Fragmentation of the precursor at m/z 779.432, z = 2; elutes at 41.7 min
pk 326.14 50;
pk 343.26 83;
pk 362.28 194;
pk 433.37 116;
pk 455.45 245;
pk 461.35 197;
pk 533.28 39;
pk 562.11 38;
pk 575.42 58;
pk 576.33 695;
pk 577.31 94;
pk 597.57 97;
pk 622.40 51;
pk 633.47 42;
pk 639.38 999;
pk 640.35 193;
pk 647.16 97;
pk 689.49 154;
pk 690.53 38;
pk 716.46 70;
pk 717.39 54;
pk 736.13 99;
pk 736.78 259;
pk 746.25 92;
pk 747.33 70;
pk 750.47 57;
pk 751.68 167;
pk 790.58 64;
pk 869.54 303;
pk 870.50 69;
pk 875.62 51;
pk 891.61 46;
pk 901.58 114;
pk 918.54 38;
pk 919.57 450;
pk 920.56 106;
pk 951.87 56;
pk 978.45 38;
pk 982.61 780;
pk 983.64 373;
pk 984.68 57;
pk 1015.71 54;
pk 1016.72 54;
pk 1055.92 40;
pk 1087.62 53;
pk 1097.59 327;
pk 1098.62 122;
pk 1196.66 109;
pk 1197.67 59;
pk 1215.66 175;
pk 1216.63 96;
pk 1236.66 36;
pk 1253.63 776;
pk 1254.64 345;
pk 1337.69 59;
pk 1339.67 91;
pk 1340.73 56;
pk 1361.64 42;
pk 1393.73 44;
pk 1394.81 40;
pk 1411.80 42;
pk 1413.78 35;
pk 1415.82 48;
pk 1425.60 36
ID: [iTRAQ8plex]-GVDLTEPAQPAR
Certainty: 0.99
Chemical formula: C60[13C]7H112N19[15N]O22; Theoretical neutral mass: 1556.8465 Da; Bonds covered: 9 of 11
Peak labels:
326.14,y3-NH3
343.26,y3
362.28,b1
433.37,a2
461.35,b2
576.33,b3
577.31,b3 iso1
622.40,y6-NH3
639.38,y6
640.35,y6 iso1
689.49,b4
690.53,b4 iso1
750.47,y7-H2O
790.58,b5
869.54,y8
870.50,y8 iso1
891.61,a6
901.58,b6-H2O
919.57,b6
920.56,b6 iso1
982.61,y9
983.64,y9 iso1
1016.72,b7
1087.62,b8
1097.59,y10
1098.62,y10 iso1
1196.66,y11
1215.66,b9
1216.63,b9 iso1

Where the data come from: The sample under study is from Rattus rattus. Sample details: material: INS-1E insulinoma cells; strain: INS-1E. The digest was prepared with trypsin. Fragmentation by CID; spectra measured on LTQ Orbitrap Velos. The fragment scans are low resolution (about ±0.5 m/z).